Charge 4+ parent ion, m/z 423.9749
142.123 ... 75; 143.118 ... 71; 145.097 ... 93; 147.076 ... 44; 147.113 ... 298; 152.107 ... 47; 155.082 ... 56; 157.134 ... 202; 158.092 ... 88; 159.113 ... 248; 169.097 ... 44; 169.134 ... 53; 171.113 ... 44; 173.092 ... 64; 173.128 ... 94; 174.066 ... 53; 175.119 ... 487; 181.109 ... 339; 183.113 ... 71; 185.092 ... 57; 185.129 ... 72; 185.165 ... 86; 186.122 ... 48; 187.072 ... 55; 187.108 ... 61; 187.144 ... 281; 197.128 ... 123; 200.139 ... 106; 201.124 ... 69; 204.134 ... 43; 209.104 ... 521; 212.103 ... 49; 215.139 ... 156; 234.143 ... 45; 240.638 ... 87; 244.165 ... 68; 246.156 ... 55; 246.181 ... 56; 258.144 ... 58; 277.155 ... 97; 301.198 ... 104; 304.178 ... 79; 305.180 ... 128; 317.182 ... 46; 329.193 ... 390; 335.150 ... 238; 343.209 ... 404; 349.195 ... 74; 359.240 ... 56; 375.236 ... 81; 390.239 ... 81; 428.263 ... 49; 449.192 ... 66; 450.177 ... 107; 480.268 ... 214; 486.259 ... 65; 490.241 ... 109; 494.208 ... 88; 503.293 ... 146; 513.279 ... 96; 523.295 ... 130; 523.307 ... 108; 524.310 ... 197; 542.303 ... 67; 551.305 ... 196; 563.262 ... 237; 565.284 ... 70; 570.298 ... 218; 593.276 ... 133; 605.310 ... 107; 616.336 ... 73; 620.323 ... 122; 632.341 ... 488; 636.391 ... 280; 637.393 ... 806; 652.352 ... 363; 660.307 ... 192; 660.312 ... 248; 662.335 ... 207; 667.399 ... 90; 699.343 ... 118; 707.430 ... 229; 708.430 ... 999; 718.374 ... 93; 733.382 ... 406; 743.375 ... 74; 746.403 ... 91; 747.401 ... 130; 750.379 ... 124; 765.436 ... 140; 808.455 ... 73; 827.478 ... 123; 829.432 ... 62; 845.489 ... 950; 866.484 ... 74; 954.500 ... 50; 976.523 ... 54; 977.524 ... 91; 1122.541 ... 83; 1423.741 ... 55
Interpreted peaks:
* 158.09 = y1-NH3
* 175.12 = y1
* 240.64 = y4++
* 246.16 = y2
* 301.20 = a3
* 329.19 = b3
* 343.21 = y3
* 480.27 = y4
* 513.28 = b5
* 542.30 = a6
* 551.31 = y5
* 570.30 = b6
* 652.35 = y6
* 699.34 = b7
* 718.37 = y14++
* 765.44 = y7
* 866.48 = y8
* 977.52 = y9-NH3
Top hit: RTAPSGEQTLTAHPAR 0.99
Modified residues: none
Precursor error: +0.1 ppm
Matched intensity: 21%
Bonds covered: 13 of 15
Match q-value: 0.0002
Protein: Putative H/ACA ribonucleoprotein complex subunit 3 (nola-3, Q9XVR8)
Residues: 19-34
Observed mass: 1691.870 Da

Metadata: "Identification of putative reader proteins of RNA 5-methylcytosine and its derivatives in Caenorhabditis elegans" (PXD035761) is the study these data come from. In terms of species, the sample is from Caenorhabditis elegans. The sample: material: whole worm lysate, RNA bait pulldown; time: gravid adult; medium: NGM plates with E. coli HB101. Peptides were produced with trypsin as the protease. Instrument = Q Exactive. These are deconvoluted peaks, so an ion of higher charge, the precursor included, can appear at its 1+ m/z.